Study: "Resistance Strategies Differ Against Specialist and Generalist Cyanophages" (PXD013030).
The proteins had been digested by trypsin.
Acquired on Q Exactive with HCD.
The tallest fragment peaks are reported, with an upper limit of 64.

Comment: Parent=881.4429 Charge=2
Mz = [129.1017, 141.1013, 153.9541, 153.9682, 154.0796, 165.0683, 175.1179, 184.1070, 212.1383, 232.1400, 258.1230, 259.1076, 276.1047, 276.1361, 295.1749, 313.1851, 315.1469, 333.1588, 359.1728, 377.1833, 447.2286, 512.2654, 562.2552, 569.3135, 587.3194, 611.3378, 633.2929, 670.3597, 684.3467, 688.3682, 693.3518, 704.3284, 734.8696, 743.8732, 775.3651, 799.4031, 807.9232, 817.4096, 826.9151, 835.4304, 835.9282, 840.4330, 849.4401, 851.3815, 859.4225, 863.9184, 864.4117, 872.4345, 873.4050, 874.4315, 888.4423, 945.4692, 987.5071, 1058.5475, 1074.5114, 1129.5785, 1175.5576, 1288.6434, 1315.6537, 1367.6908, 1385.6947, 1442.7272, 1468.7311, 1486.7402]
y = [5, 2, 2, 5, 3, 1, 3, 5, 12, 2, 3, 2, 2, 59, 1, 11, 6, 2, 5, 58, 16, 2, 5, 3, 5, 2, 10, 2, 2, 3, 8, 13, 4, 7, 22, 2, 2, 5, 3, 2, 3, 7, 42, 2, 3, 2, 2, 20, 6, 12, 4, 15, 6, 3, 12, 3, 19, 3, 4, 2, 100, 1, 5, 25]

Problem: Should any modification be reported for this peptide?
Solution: Yes: oxidation on M1.

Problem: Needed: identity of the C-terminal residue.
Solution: Arginine, symbol R.

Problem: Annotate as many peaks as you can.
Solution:
* 175.12 = y_1+
* 212.14 = b_2-CH4SO+
* 232.14 = y_2+
* 258.12 = b_2-H2O+
* 259.11 = b_2-NH3+
* 276.14 = b_2+
* 313.19 = b_3-CH4SO+
* 359.17 = b_3-H2O+
* 377.18 = b_3+
* 447.23 = y_4+
* 512.27 = internal PLTEA
* 562.26 = y_5+
* 569.31 = b_5-H2O+
* 587.32 = b_5+
* 611.34 = internal PLTEAV
* 633.29 = y_6+
* 670.36 = b_6-H2O+
* 684.35 = y_14-H2O++
* 688.37 = b_6+
* 693.35 = y_14++
* 704.33 = y_7+
* 734.87 = y_15-H2O++
* 743.87 = y_15++
* 775.37 = y_8+
* 799.40 = b_7-H2O+
* 807.92 = y_16++
* 817.41 = b_7+
* 849.44 = prec-CH4SO++
* 872.43 = prec-H2O++
* 874.43 = y_9+
* 888.44 = b_8+
* 945.47 = y_10+
* 987.51 = b_9+
* 1058.55 = b_10+
* 1074.51 = y_11+
* 1129.58 = b_11+
* 1175.56 = y_12+
* 1288.64 = y_13+
* 1315.65 = b_13+
* 1367.69 = y_14-H2O+
* 1385.69 = y_14+
* 1468.73 = y_15-H2O+
* 1486.74 = y_15+

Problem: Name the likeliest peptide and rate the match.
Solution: M[Oxidation]KTPLTEAVAAADSQGR
Estimated confidence: 0.99

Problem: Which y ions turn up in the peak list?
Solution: y1, y2, y4, y5, y6, y7, y8, y9, y10, y11, y12, y13, y14, y15 and y16.

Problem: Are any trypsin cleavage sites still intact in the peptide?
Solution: It contains 1, located after K2.

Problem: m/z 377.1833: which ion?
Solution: m/z 377.1833: b_3+, the first 3 residues (MKT), charge 1+.